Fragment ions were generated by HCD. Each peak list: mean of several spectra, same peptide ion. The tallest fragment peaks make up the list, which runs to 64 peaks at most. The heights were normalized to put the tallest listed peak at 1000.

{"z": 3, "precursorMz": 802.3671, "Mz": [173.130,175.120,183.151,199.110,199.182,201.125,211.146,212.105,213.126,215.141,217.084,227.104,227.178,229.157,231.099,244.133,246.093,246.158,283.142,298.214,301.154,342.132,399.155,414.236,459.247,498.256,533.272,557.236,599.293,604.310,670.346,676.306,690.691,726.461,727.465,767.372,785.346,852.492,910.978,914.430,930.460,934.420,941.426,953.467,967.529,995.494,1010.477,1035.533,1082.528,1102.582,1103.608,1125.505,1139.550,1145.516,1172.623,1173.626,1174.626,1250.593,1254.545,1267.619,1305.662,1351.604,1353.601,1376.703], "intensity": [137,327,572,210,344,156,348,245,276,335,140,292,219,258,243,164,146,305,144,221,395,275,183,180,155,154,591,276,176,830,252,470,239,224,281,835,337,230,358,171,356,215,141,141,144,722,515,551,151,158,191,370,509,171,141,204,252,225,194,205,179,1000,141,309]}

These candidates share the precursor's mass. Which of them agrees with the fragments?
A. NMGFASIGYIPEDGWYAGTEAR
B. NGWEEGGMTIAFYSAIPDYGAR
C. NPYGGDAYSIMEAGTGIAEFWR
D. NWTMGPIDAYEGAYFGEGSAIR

Option A: NMGFASIGYIPEDGWYAGTEAR. Ion matches (b and y): 12 for A, 2 for B, 2 for C and 1 for D.

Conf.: almost certain
Annotated peaks:
* 175.120 = y1
* 246.093 = b2
* 246.158 = y2
* 342.132 = int. PED
* 399.155 = int. PEDG
* 533.272 = y5
* 604.310 = y6
* 676.306 = y12^2
* 767.372 = y7
* 941.426 = b9
* 1010.477 = y9
* 1125.505 = y10
* 1254.545 = y11
* 1351.604 = y12